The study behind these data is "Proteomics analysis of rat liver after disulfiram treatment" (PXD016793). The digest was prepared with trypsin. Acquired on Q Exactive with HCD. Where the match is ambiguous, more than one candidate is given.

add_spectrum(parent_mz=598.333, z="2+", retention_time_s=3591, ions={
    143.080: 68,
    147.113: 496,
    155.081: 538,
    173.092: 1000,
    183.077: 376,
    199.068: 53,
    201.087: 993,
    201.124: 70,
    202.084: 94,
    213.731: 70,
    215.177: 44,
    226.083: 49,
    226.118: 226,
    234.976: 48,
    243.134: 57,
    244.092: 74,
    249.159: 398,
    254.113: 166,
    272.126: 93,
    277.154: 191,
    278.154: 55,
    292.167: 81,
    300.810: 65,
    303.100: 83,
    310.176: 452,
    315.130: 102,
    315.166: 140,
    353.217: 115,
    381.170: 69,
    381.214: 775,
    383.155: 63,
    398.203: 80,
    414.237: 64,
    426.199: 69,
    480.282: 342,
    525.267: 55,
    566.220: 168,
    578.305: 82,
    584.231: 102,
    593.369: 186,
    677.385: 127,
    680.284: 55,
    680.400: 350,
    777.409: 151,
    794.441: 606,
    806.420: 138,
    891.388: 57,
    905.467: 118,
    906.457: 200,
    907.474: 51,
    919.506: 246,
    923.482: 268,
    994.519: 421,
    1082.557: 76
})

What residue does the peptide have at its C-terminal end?
Lysine, K.

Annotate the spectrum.
147.11 -> y(1); 249.16 -> a(2); 277.15 -> b(2); 578.31 -> y(5); 677.39 -> y(6); 806.42 -> y(7); 919.51 -> y(8); 1082.56 -> y(9)

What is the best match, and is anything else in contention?
1. LYLEVTDSKK, probability 99%
Further peaks fit a co-eluting peptide: EAAENSLVAYK (2+, m/z 597.80): 201.09 -> b(2); 272.13 -> b(3); 310.18 -> y(2); 381.21 -> y(3); 480.28 -> y(4); 680.40 -> y(6); 794.44 -> y(7); 923.48 -> y(8); 994.52 -> y(9)